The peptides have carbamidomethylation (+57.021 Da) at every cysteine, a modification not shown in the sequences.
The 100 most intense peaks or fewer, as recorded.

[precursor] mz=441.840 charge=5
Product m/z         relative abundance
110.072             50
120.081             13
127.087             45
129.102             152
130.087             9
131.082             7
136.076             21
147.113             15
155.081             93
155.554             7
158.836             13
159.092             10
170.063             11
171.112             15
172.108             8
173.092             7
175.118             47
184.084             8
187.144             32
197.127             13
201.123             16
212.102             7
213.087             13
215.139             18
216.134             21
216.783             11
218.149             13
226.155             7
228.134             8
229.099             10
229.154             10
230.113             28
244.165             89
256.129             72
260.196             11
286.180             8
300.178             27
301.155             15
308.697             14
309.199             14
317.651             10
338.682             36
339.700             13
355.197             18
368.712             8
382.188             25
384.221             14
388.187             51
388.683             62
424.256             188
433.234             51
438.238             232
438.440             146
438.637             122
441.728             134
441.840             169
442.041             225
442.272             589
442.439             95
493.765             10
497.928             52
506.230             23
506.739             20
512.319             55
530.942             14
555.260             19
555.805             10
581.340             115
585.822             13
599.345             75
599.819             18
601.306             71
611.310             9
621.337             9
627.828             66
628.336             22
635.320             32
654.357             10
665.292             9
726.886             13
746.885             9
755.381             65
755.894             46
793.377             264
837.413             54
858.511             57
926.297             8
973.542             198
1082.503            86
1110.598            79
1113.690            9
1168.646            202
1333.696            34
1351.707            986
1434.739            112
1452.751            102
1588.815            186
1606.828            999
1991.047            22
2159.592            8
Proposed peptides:
#1 SKKPGTPGTPGSHDLETALRR (confidence 0.99)
Chemical formula: C93H157N31O31
Share of listed intensity explained: 63%
Bonds covered: 11 of 20
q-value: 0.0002
Protein match: Trafficking kinesin-binding protein 1 (TRAK1, Q9UPV9)
Measured neutral mass: 2204.164 Da
Fragment ions:
* 1606.828 = y15
* 1351.707 = y12
* 438.238 = precursor-18(5+)
* 442.041 = precursor(5+) isotope
* 973.542 = y8
* 424.256 = b4-17
* 1588.815 = y15-18
* 441.840 = precursor(5+)
* 438.440 = precursor-17(5+)
* 438.637 = precursor-17(5+) isotope
* 581.340 = b6-18
* 1434.739 = y13-18
* 1452.751 = y13
* 155.081 = internal-PG
* 1110.598 = y9
* 599.345 = b6
* 256.129 = internal-PGT
* 627.828 = y11(2+)
* 755.381 = y14(2+)
* 858.511 = y7
* 837.413 = b17-17(2+)
* 110.072 = immonium H
* 175.118 = y1
* 127.087 = internal-PG-28
* 1333.696 = y12-18
* 300.178 = b6(2+)
* 216.134 = b2
* 384.221 = internal-KPGT
* 308.697 = y5(2+)
* 726.886 = y13(2+)
* 339.700 = b7-18(2+)
* 555.805 = y9(2+)
* 746.885 = y14-17(2+)
* 226.155 = internal-KP
* 173.092 = internal-TA

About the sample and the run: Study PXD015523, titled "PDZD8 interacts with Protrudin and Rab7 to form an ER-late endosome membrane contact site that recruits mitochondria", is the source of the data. In terms of species, the sample is from Homo sapiens. Sample details: strain: HCT116; material: cells; treatment: DSP crosslinking; extract: immunoprecipitation, on-bead tryptic digest. Enzyme: trypsin. The instrument used was Q Exactive Plus. The software merged each recognised isotope cluster into one peak at charge 1.